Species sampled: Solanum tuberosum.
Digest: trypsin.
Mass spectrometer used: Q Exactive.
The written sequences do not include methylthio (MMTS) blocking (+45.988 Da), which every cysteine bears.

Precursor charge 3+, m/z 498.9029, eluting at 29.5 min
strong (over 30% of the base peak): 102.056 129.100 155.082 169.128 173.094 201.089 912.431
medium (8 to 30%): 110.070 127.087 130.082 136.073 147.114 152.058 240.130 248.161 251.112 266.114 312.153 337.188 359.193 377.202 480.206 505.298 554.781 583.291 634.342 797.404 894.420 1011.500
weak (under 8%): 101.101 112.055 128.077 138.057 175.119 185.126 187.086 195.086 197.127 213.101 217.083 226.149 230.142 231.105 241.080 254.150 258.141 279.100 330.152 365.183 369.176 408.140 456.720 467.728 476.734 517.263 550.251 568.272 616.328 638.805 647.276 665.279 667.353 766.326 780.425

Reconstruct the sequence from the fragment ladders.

The neutral mass of the precursor (m/z 498.9029, 3+) is 1493.687 Da.

y ladder, starting at 19.018 for water plus a proton, read from the C-terminus:
y1 147.114: +128.096 = K
y2 248.161: +101.047 = T
y3 377.202: +129.041 = E
y4 505.298: +128.096 = K
y5 634.342: +129.044 = E
y6 797.404: +163.062 = Y
y7 912.431: +115.027 = D
y8 1011.500: +99.069 = V
Beyond the last y ion, up to the whole peptide (MH+): 483.19 = unidentified residues

From these steps alone: [483.19 Da]VDYEKETK.

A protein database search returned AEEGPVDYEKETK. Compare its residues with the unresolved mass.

AEEGP weighs 483.197, for the gap of 483.19.
The peptide's calculated mass is 1493.689 Da.

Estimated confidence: confident
Labelled peaks: 147.114 = y1 +K, 248.161 = y2 +T, 377.202 = y3 +E, 505.298 = y4 +K, 634.342 = y5 +E, 797.404 = y6 +Y, 912.431 = y7 +D, 456.720 = y7(2+), 1011.500 = y8 +V, 554.781 = y9(2+) +P, 583.291 = y10(2+) +G, 201.089 = b2 +AE, 359.193 = y3-H2O, 616.328 = y5-H2O, 894.420 = y7-H2O, 638.805 = y11-H2O(2+), 173.094 = a2, 127.087 = internal-GP-CO, 155.082 = internal-GP, 197.127 = internal-PV, 254.150 = internal-GPV, 279.100 = internal-DY, 312.153 = internal-PVD, 369.176 = internal-GPVD, 408.140 = internal-DYE, 550.251 = internal-YEKE, 102.056 = imm. E, 136.073 = imm. Y